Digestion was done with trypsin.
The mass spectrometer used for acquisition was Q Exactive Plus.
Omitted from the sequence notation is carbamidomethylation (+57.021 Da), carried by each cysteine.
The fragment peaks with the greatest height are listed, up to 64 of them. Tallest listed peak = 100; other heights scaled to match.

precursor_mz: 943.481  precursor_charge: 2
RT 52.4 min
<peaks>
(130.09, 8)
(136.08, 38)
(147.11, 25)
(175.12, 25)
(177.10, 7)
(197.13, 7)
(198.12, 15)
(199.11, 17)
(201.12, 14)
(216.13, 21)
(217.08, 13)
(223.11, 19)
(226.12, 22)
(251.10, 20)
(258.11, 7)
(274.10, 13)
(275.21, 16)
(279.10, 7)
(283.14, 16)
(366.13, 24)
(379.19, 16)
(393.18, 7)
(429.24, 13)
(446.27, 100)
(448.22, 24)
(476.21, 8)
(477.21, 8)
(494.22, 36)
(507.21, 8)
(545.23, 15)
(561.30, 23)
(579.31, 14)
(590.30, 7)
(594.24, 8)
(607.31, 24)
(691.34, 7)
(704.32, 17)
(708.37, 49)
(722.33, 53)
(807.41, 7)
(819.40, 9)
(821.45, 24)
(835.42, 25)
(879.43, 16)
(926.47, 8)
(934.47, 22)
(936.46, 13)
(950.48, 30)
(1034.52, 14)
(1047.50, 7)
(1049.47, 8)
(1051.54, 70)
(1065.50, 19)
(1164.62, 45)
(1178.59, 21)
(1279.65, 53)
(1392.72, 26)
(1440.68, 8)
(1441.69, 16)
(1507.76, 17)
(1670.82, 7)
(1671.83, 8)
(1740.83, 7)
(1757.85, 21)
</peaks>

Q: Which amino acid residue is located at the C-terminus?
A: K (lysine).

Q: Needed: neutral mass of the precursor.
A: Result 1884.947 Da; calc: (m/z − 1.00728) × 2.

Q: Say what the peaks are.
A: 147.11 (y1+), 275.21 (y2+), 446.27 (y4+), 561.30 (y5+), 708.37 (y6+), 821.45 (y7+), 950.48 (y8+), 1051.54 (y9+), 1164.62 (y10+), 1279.65 (y11+), 1392.72 (y12+), 1507.76 (y13+), 1670.82 (y14+), 1757.85 (y15+), 879.43 (y15++), 216.13 (b2+), 379.19 (b3+), 494.22 (b4+), 607.31 (b5+), 722.33 (b6+), 835.42 (b7+), 936.46 (b8+), 1065.50 (b9+), 1178.59 (b10+), 1440.68 (b12+), 130.09 (y1-NH3+), 429.24 (y4-NH3+), 691.34 (y6-NH3+), 1034.52 (y9-NH3+), 1740.83 (y15-NH3+), 198.12 (b2-H2O+), 199.11 (b2-NH3+), 476.21 (b4-H2O+), 704.32 (b6-H2O+), 1047.50 (b9-H2O+), 579.31 (a5+), 934.47 (parent-H2O++), 223.11 (internal SY-CO), 251.10 (internal SY), 279.10 (internal YD), 366.13 (internal SYD), 507.21 (internal YDLD), 136.08 (Y immonium), 1671.83 (y14+ iso1)

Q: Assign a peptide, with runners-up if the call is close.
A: KSYDLDITEIFDGNKK (confidence 0.99)

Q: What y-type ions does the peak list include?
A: y1, y2, y4, y5, y6, y7, y8, y9, y10, y11, y12, y13, y14 and y15.